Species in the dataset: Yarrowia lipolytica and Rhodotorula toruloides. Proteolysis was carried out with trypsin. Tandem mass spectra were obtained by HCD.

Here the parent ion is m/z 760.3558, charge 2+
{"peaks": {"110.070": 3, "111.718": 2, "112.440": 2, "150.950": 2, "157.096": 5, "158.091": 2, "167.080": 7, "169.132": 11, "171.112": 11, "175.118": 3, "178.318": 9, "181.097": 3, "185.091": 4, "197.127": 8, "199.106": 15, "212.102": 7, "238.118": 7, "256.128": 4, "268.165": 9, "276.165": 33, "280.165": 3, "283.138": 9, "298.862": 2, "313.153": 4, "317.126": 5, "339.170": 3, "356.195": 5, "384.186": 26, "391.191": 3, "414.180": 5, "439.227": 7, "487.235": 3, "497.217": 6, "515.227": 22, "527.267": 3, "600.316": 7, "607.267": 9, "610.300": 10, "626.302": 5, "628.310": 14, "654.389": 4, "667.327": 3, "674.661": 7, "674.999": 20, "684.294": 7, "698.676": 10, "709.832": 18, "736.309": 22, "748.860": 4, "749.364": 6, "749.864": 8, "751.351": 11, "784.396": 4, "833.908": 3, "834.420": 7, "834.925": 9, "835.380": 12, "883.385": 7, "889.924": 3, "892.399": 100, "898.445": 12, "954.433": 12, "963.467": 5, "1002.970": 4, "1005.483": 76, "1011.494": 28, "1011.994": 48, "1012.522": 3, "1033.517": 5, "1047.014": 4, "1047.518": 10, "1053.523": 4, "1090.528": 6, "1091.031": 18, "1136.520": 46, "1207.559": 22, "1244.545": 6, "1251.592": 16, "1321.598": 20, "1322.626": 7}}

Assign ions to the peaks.
175.12,y1 +R
276.17,y2 +T
391.19,y3 +D
607.27,y5 +SE
736.31,y6 +E
835.38,y7 +V
892.40,y8 +G
1005.48,y9 +L
1136.52,y10 +M
1207.56,y11 +A
1321.60,y12 +N
709.83,y13(2+) +P
199.11,b2 +TP
313.15,b3 +N
384.19,b4 +A
515.23,b5 +M
628.31,b6 +L
784.40,b8 +GV
1244.55,b12
158.09,y1-17
181.10,b2-18
497.22,b5-18
610.30,b6-18
667.33,b7-18
171.11,a2
356.20,a4
487.24,a5
600.32,a6
751.35,precursor-18(2+)
157.10,int(GV)
212.10,int(PN)
283.14,int(PNA)
317.13,int(NAM)
414.18,int(PNAM)
527.27,int(PNAML)

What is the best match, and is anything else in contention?
1. TPNAMLGVESEDTR (confidence 99%)

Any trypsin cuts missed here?
No, none.

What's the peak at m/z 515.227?
The peak at m/z 515.227 belongs to b5, i.e. the first 5 residues (TPNAM), charge 1+.